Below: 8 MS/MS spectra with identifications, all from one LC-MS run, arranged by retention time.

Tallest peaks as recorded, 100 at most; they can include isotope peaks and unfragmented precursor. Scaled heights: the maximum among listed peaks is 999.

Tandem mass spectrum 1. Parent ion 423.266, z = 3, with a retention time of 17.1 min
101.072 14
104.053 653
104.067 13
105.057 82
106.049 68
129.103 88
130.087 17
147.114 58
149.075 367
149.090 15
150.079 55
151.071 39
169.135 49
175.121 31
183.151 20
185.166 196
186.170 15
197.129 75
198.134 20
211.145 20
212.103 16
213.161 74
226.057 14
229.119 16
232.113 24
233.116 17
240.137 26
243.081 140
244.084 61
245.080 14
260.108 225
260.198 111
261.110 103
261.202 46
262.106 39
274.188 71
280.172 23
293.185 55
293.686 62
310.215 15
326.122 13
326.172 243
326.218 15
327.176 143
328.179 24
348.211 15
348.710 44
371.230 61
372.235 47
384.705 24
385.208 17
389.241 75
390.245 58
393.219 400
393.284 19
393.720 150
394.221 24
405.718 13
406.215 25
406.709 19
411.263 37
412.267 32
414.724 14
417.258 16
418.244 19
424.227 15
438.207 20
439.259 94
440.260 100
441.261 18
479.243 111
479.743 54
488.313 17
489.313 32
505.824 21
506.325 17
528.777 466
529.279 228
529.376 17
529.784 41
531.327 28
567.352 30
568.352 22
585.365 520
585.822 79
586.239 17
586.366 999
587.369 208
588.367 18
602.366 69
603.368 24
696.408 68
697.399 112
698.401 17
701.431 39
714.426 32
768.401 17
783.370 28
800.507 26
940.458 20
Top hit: EKPLVVALDRK - 90%
Chemical formula: C57H102N16O16
Intensity explained: 6%
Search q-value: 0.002
From protein: ATP-dependent Clp protease ATP-binding subunit ClpX (clpX, A0A1M6IYF7)
Order not shown by the fragments: E1-K2, P3-L4, D9-R10
Peak annotations:
| m/z | ion |
|---|---|
| 147.114 | y1 +K |
| 418.244 | y3 +DR |
| 531.327 | y4 +L |
| 602.366 | y5 +A |
| 701.431 | y6 +V |
| 800.507 | y7 +V |
| 505.824 | y9^2 +PL |
| 567.352 | b5 |
| 129.103 | y1-18 |
| 130.087 | y1-17 |
| 240.137 | b2-18 |
| 417.258 | prec-18^3 |
| 506.325 | y9^2+i |
| 568.352 | b5+i |
| 603.368 | y5+i |

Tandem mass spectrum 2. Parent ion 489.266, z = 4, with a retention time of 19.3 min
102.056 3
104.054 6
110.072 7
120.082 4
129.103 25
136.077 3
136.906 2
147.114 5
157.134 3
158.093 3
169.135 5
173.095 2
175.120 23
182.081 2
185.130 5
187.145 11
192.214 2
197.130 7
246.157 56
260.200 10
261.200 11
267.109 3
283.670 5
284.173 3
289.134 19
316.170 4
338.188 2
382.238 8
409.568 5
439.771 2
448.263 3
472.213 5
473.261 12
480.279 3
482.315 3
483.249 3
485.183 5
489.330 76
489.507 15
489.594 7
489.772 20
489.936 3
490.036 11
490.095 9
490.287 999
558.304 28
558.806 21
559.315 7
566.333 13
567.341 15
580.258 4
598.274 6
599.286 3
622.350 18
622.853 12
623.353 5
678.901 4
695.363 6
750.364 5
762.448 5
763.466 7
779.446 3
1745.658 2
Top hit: HEMSLIKGEYQRPPLR - 90%
Chemical formula: C86H140N26O24S
Intensity explained: 10%
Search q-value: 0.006
From protein: Uncharacterized membrane-anchored protein (SAMN02745219_02224, A0A1M6I6V6)
Order not shown by the fragments: H1-E2, M3-S4, G8-R12, P13-L15
Peak annotations:
| m/z | ion |
|---|---|
| 175.120 | y1 +R |
| 482.315 | y4 +PPL |
| 558.304 | y9^2 |
| 622.350 | y10^2 +K |
| 678.901 | y11^2 +I |
| 267.109 | b2 +HE |
| 485.183 | b4 +MS |
| 598.274 | b5 +L |
| 158.093 | y1-17 |
| 580.258 | b5-18 |
| 102.056 | immonium E |
| 104.054 | immonium M |
| 110.072 | immonium H |
| 136.077 | immonium Y |
| 558.806 | y9^2+i |
| 622.853 | y10^2+i |
| 623.353 | y10^2+2i |

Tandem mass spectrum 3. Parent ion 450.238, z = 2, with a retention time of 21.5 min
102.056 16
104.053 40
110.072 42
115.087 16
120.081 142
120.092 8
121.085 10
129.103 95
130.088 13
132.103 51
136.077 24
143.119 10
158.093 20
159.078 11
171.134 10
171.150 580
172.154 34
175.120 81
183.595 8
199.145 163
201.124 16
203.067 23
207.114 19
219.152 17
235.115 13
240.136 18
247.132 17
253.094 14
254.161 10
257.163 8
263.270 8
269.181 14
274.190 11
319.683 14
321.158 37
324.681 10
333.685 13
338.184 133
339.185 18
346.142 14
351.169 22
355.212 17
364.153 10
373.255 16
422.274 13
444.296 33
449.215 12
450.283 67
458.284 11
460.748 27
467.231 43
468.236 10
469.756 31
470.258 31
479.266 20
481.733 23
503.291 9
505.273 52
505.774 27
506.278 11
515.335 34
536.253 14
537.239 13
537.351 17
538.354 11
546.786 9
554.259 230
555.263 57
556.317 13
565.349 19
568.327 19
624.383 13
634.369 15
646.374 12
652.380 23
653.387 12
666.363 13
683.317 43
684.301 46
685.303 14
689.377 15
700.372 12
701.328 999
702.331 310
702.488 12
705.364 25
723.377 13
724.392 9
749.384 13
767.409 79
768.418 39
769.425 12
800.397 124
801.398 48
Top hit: VVFSEYR - 99%
Chemical formula: C42H62N10O12
Intensity explained: 70%
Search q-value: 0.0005
From protein: Mandelate racemase/muconate lactonizing enzyme family protein (GFC01_00335, A0A6N7ILC9)
Order not shown by the fragments: none
Peak annotations:
| m/z | ion |
|---|---|
| 175.120 | y1 +R |
| 338.184 | y2 +Y |
| 467.231 | y3 +E |
| 554.259 | y4 +S |
| 701.328 | y5 +F |
| 351.169 | y5^2 |
| 800.397 | y6 +V |
| 199.145 | b2 +VV |
| 158.093 | y1-17 |
| 321.158 | y2-17 |
| 449.215 | y3-18 |
| 536.253 | y4-18 |
| 683.317 | y5-18 |
| 684.301 | y5-17 |
| 171.150 | a2 |
| 346.142 | internal-FSE-18 |
| 364.153 | internal-FSE |
| 102.056 | immonium E |
| 120.081 | immonium F |
| 136.077 | immonium Y |
| 121.085 | immonium F+i |
| 172.154 | a2+i |
| 339.185 | y2+i |
| 468.236 | y3+i |
| 555.263 | y4+i |
| 685.303 | y5-17+i |
| 702.331 | y5+i |
| 801.398 | y6+i |

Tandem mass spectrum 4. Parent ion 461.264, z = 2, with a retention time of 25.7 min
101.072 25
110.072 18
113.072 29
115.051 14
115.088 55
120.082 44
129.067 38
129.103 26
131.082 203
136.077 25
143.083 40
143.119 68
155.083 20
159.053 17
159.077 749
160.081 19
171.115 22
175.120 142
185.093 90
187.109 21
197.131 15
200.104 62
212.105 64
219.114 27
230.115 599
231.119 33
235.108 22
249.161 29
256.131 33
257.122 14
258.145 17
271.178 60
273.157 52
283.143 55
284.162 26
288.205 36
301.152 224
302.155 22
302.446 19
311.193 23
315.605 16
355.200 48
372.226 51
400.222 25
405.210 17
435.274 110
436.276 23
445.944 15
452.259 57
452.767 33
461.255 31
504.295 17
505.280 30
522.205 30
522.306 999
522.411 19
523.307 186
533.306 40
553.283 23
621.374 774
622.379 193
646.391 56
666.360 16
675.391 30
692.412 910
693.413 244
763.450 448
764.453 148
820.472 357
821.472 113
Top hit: TGAAVSFLR - 99%
Chemical formula: C41H68N12O12
Intensity explained: 91%
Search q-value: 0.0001
From protein: Multimeric flavodoxin WrbA (SAMN02745219_00671, A0A1M6CGB7)
Order not shown by the fragments: none
Peak annotations:
| m/z | ion |
|---|---|
| 175.120 | y1 +R |
| 288.205 | y2 +L |
| 435.274 | y3 +F |
| 522.306 | y4 +S |
| 621.374 | y5 +V |
| 311.193 | y5^2 |
| 692.412 | y6 +A |
| 763.450 | y7 +A |
| 820.472 | y8 +G |
| 159.077 | b2 +TG |
| 230.115 | b3 +A |
| 301.152 | b4 +A |
| 400.222 | b5 +V |
| 271.178 | y2-17 |
| 504.295 | y4-18 |
| 505.280 | y4-17 |
| 675.391 | y6-17 |
| 212.105 | b3-18 |
| 283.143 | b4-18 |
| 131.082 | a2 |
| 273.157 | a4 |
| 372.226 | a5 |
| 452.259 | prec-18^2 |
| 101.072 | internal-GA-28 |
| 115.088 | internal-AA-28 |
| 129.067 | internal-GA |
| 143.083 | internal-AA |
| 143.119 | internal-AV-28 |
| 171.115 | internal-AV |
| 187.109 | internal-VS |
| 200.104 | internal-GAA |
| 235.108 | internal-SF |
| 258.145 | internal-AVS |
| 120.082 | immonium F |
| 160.081 | b2+i |
| 231.119 | b3+i |
| 302.155 | b4+i |
| 436.276 | y3+i |
| 523.307 | y4+i |
| 622.379 | y5+i |
| 693.413 | y6+i |
| 764.453 | y7+i |
| 821.472 | y8+i |

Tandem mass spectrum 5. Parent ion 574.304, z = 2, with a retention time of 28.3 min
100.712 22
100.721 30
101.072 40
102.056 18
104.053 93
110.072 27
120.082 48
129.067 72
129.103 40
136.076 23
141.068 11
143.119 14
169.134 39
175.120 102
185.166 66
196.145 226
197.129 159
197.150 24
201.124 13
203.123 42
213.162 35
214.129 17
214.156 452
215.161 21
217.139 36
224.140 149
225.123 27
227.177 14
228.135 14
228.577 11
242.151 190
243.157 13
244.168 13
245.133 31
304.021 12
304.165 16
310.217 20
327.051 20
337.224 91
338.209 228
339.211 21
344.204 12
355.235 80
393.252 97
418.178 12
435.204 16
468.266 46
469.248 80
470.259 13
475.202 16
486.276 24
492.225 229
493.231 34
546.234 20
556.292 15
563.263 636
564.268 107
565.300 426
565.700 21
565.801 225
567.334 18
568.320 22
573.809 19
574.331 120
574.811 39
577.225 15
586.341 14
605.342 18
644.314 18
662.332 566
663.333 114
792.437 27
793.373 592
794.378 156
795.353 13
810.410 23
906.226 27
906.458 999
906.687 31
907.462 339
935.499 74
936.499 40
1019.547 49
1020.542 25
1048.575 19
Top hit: QILMVAGMER - 99%
Chemical formula: C48H86N14O14S2
Intensity explained: 81%
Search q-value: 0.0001
From protein: Aspartate--tRNA(Asp/Asn) ligase (aspS, A0A1M6IE55)
Order not shown by the fragments: none
Peak annotations:
| m/z | ion |
|---|---|
| 175.120 | y1 +R |
| 304.165 | y2 +E |
| 435.204 | y3 +M |
| 492.225 | y4 +G |
| 563.263 | y5 +A |
| 662.332 | y6 +V |
| 793.373 | y7 +M |
| 906.458 | y8 +L |
| 1019.547 | y9 +I |
| 242.151 | b2 +QI |
| 355.235 | b3 +L |
| 486.276 | b4 +M |
| 418.178 | y3-17 |
| 475.202 | y4-17 |
| 546.234 | y5-17 |
| 224.140 | b2-18 |
| 225.123 | b2-17 |
| 337.224 | b3-18 |
| 338.209 | b3-17 |
| 468.266 | b4-18 |
| 469.248 | b4-17 |
| 567.334 | b5-18 |
| 568.320 | b5-17 |
| 101.072 | a1 |
| 214.156 | a2 |
| 565.300 | prec-18^2 |
| 129.067 | internal-AG |
| 217.139 | internal-LM-28 |
| 227.177 | internal-IL |
| 228.135 | internal-VAG |
| 245.133 | internal-LM |
| 344.204 | internal-LMV |
| 102.056 | immonium E |
| 104.053 | immonium M |
| 215.161 | a2+i |
| 243.157 | b2+i |
| 339.211 | b3-17+i |
| 493.231 | y4+i |
| 564.268 | y5+i |
| 565.801 | prec-18^2+i |
| 663.333 | y6+i |
| 794.378 | y7+i |
| 907.462 | y8+i |
| 1020.542 | y9+i |

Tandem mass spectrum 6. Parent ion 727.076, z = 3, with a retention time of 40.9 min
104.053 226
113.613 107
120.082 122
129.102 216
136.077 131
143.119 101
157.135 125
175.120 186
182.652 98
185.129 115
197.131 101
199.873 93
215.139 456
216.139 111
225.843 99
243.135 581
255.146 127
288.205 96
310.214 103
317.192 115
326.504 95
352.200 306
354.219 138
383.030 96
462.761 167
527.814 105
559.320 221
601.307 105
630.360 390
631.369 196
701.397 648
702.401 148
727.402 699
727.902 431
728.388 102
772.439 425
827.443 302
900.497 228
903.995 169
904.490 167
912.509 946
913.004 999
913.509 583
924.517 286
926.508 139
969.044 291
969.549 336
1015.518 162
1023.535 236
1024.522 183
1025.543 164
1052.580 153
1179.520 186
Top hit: EIIPLRLTEVDQAAAELAAR - 99%
Chemical formula: C95H163N27O31
Intensity explained: 57%
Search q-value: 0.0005
From protein: N-methylhydantoinase A/oxoprolinase/acetone carboxylase, beta subunit (SAMN02745219_00450, A0A1M6BMS4)
Order not shown by the fragments: E1-I2, P4-V10, E16-L17
Peak annotations:
| m/z | ion |
|---|---|
| 175.120 | y1 +R |
| 317.192 | y3 +AA |
| 559.320 | y5 +EL |
| 630.360 | y6 +A |
| 701.397 | y7 +A |
| 772.439 | y8 +A |
| 900.497 | y9 +Q |
| 1015.518 | y10 +D |
| 912.509 | y17^2 |
| 969.044 | y18^2 +I |
| 243.135 | b2 +EI |
| 903.995 | y17-17^2 |
| 215.139 | a2 |
| 157.135 | internal-LA-28 |
| 185.129 | internal-LA |
| 631.369 | y6+i |
| 702.401 | y7+i |
| 904.490 | y17-17^2+i |
| 913.004 | y17^2+i |
| 913.509 | y17^2+2i |
| 969.549 | y18^2+i |

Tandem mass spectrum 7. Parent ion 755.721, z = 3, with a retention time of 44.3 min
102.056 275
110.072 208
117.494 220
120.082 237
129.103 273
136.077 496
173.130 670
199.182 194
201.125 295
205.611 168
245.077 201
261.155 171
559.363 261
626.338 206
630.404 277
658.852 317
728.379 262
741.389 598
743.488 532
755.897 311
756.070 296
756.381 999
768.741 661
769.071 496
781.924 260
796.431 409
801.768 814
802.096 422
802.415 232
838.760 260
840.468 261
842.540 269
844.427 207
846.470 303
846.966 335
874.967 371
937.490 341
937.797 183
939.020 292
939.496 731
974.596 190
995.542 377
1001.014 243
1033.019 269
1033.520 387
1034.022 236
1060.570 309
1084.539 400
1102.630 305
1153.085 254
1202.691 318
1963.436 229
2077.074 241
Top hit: VTDEETM(+15.99)EIVEMVLAGKLNK - 85%
Chemical formula: C96H165N23O35S2
Intensity explained: 27%
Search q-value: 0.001
From protein: Acetylglutamate kinase (argB, A0A1M6J1V5)
Order not shown by the fragments: V1-T2, D3-E5, T6-V10, E11-M12, G16-L18, N19-K20
Peak annotations:
| m/z | ion |
|---|---|
| 261.155 | y2 +NK |
| 559.363 | y5 +GKL |
| 630.404 | y6 +A |
| 743.488 | y7 +L |
| 842.540 | y8 +V |
| 1102.630 | y10 +EM |
| 846.470 | y15^2 |
| 1033.019 | y18^2 +DEE |
| 201.125 | b2 +VT |
| 129.103 | y1-18 |
| 173.130 | a2 |
| 102.056 | immonium E |
| 846.966 | y15^2+i |
| 1033.520 | y18^2+i |
| 1034.022 | y18^2+2i |

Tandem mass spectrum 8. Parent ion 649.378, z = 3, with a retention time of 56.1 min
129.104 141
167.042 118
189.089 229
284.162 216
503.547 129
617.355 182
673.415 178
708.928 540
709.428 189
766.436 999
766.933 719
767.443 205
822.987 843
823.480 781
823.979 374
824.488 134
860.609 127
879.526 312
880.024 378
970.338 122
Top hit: STILDAIQYVLVADLRR - 90%
Chemical formula: C87H148N24O26
Intensity explained: 67%
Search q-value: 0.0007
From protein: Uncharacterized protein YPO0396 (SAMN02745219_02383, A0A1M6INZ1)
Order not shown by the fragments: S1-T2, I7-R17
Peak annotations:
| m/z | ion |
|---|---|
| 673.415 | y11^2 |
| 708.928 | y12^2 +A |
| 766.436 | y13^2 +D |
| 822.987 | y14^2 +L |
| 879.526 | y15^2 +I |
| 189.089 | b2 +ST |
| 284.162 | b3-18 |
| 709.428 | y12^2+i |
| 766.933 | y13^2+i |
| 880.024 | y15^2+i |

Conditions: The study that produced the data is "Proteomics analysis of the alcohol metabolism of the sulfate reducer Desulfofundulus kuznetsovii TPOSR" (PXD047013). The sample was sourced from Desulfofundulus sp. TPOSR. The sample: strain: TPOSR (DSM 110707); genome: GCF_011393055.1; material: cells; treatment: lactate (20 mM) as electron donor; time: mid-exponential phase. The proteins had been digested by trypsin. Fragmentation was carried out by HCD, with Orbitrap Exploris 480 as the instrument.